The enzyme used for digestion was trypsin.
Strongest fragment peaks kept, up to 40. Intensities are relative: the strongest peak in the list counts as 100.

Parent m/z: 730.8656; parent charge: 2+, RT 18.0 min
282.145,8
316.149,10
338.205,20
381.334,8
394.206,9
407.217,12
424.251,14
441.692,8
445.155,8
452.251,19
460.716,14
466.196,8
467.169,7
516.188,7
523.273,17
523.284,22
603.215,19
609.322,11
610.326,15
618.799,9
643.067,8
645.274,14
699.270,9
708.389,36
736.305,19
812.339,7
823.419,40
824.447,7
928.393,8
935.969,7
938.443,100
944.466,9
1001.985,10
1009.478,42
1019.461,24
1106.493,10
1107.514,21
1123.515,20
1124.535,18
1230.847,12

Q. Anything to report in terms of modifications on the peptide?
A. Yes. Modification entry: cyclisation to pyroglutamate on the N-terminus.

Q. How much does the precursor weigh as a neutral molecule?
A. Subtract 1.00728 from the m/z and multiply the result by 2: 1459.717 Da.

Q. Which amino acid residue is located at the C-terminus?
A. K (lysine).

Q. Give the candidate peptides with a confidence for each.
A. {"[Gln->pyro-Glu]-QILNADDVDSIFK": "99%"}

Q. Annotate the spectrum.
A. 609.322 is y5 | 708.389 is y6 | 823.419 is y7 | 938.443 is y8 | 1009.478 is y9 | 1123.515 is y10 | 338.205 is b3 | 452.251 is b4 | 523.284 is b5 | 460.716 is y8-H2O 2+ | 1106.493 is y10-NH3 | 736.305 is b7-NH3 | 424.251 is a4 | 316.149 is int(DSI) | 445.155 is int(DDVD)

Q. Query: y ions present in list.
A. y5, y6, y7, y8, y9 and y10.

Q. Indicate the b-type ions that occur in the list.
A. b3, b4 and b5.

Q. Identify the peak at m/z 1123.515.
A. Ion y10 is the peak at m/z 1123.515: the last 10 residues (NADDVDSIFK), charge 1+.

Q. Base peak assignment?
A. m/z 938.443 is identified as y8, representing the last 8 residues (DDVDSIFK), charge 1+.